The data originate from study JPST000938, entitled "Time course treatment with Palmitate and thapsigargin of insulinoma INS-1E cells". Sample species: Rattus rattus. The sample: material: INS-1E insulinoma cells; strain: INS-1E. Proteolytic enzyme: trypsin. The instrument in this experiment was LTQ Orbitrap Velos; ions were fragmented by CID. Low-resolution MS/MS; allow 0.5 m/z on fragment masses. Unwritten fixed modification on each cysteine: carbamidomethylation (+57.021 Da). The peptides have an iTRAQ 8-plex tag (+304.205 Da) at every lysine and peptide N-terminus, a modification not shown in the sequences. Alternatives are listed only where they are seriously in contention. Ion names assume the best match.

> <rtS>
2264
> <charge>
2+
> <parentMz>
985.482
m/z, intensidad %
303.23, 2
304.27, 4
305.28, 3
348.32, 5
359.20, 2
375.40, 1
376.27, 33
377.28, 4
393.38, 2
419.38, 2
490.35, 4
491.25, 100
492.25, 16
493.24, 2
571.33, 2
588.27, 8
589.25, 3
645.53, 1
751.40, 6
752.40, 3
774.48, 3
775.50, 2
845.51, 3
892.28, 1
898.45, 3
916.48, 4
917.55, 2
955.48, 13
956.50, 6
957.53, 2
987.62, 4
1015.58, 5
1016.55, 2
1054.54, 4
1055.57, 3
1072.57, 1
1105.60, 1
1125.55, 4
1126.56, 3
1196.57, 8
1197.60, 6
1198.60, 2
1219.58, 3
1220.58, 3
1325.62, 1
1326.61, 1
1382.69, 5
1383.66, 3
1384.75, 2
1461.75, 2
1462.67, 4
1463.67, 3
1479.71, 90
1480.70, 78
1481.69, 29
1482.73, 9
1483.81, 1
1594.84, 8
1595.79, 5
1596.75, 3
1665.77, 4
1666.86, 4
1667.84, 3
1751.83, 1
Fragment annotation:
a1	348.32
y3-NH3	359.20
b1 or y3	376.27
y4 or b2	491.25
y5 or b3	588.27
y6	751.40
y6 isotope	752.40
b5	774.48
b6	845.51
b7	916.48
b7 isotope	917.55
y8	955.48
y8 isotope	956.50
a8	987.62
b8	1015.58
b8 isotope	1016.55
b9	1072.57
y10	1125.55
y10 isotope	1126.56
y11	1196.57
y11 isotope	1197.60
b10	1219.58
b10 isotope	1220.58
y14-NH3	1462.67
y14-NH3 isotope	1463.67
y14	1479.71
y14 isotope	1480.70
b13 or y15	1594.84
Candidates:
- ADPGEAAVGFYPDNSR, very high, 99%
Calculated mass: 1968.9484 Da
Share of listed intensity explained: 75%
Residues whose order the peaks leave open: A1-D2, P3-E5, Y11-R16